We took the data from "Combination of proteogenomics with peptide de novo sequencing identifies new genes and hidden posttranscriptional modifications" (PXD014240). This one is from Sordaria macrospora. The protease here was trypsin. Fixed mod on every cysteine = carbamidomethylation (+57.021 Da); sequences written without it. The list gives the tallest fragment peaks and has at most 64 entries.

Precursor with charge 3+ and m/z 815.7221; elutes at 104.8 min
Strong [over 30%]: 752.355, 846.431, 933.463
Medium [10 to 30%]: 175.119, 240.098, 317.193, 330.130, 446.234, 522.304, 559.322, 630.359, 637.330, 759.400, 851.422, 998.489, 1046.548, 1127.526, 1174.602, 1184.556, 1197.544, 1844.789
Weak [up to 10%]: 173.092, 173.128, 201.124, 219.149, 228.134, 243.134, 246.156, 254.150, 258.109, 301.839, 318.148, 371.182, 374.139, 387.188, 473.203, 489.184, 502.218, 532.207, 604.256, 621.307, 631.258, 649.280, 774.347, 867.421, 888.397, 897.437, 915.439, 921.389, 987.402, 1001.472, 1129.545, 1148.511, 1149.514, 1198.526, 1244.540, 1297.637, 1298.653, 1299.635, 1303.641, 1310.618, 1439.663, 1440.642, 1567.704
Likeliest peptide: AGVPMEVM[Oxidation]GLM[Oxidation]LGEFVDDFTVR (prob. 0.50) or AGVPM[Oxidation]EVMGLM[Oxidation]LGEFVDDFTVR (prob. 0.45)
Positional isomers that this scan does not fully resolve.
Source protein: MPN domain-containing protein (SMACR_01502, A0A8S8ZL55)
Position in protein: 48-69
Taxon: Sordaria macrospora
Measured neutral mass: 2444.144 Da
Marked peaks (best match): y1+ 175.119 | b3+ 228.134 | int. GVP 254.150 | int. M[Oxidation]GL 318.148 | int. VDD 330.130 | y4+ 522.304 | y5+ 637.330 | y6+ 752.355 | y7+ 851.422 | b9+ 888.397 | y8+ 998.489 | b10+ 1001.472 | y9+ 1127.526 | b11+ 1148.511 | b11+ iso1 1149.514 | y10+ 1184.556 | y11+ 1297.637